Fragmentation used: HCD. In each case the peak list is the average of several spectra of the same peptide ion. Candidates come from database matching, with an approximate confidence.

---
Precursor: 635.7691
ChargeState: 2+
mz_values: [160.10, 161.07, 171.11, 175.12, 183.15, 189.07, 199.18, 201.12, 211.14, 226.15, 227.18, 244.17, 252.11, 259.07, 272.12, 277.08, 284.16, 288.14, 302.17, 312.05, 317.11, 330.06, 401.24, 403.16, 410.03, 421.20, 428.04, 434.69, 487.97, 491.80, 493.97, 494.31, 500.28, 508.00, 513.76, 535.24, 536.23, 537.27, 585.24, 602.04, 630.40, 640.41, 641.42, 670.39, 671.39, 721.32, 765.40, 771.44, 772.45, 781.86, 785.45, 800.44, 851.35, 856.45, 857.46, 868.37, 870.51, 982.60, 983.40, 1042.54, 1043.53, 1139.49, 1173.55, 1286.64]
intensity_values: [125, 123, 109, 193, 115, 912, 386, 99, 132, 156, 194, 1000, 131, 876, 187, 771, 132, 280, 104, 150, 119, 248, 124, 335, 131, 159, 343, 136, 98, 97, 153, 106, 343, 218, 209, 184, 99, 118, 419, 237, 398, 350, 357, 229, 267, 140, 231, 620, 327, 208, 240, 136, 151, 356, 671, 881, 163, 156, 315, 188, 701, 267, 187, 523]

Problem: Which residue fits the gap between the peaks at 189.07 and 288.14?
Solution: The separation is 99.07, consistent with valine (V) at residue mass 99.07.

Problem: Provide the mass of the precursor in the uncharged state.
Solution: 1269.524 Da = 2 × (m/z − 1.00728).

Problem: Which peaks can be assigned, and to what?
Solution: 585.24 = y4, 868.37 = y6 +PW, 434.69 = y6^2+, 983.40 = y7 +D, 1139.49 = y9 +GV, 189.07 = b2 +MG, 288.14 = b3 +V, 403.16 = b4 +D, 851.35 = y6-17, 161.07 = a2, 272.12 = GVD internal, 421.20 = PWH internal, 535.24 = PWHN internal, 536.23 = DPWH internal, 721.32 = PWHNW internal

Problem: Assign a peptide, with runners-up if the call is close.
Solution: MGVDPWHNWE 0.99